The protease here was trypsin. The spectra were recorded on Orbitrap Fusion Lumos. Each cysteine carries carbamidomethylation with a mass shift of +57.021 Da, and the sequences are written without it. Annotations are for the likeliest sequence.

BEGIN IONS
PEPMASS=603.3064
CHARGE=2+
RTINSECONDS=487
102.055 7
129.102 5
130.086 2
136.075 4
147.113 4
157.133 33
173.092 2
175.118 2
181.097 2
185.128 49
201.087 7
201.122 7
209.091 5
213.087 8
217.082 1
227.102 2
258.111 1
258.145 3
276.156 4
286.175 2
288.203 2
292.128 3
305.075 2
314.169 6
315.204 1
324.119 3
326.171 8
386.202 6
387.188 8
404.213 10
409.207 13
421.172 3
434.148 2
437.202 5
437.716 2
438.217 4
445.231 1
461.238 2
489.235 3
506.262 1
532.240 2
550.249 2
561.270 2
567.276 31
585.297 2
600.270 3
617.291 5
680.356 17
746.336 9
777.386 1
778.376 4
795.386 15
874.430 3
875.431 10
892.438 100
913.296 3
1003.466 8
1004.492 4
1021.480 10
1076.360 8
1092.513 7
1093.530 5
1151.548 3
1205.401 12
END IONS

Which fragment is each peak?
ion	m/z
immonium E	102.055
y1-H2O	129.102
y1-NH3	130.086
immonium Y	136.075
y1	147.113
a2	157.133
int(AE-CO)	173.092
b2	185.128
int(AE)	201.087
int(EP-H2O)	209.091
int(PD)	213.087
int(EP)	227.102
y2-H2O	258.145
y2	276.156
a3	286.175
int(YQ)	292.128
b3	314.169
int(PDI)	326.171
y3-H2O	386.202
y3-NH3	387.188
y3	404.213
int(YQE)	421.172
y7-H2O++	437.716
int(PDIY)	489.235
y4-NH3	550.249
y4	567.276
int(PDIYQ)	617.291
y5	680.356
int(PDIYQE)	746.336
y6	795.386
y7-H2O	874.430
y7	892.438
y8-H2O	1003.466
y8	1021.480
y9	1092.513

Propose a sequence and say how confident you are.
LAEPDIYQEK
Estimated confidence: confident, 99%
Other possibilities: none close

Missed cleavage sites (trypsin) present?
Missed cleavages: none.

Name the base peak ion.
m/z 892.438: y7, the last 7 residues (PDIYQEK), charge 1+.

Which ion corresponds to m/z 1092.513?
The annotation at m/z 1092.513 is y9, which stands for the last 9 residues (AEPDIYQEK), charge 1+.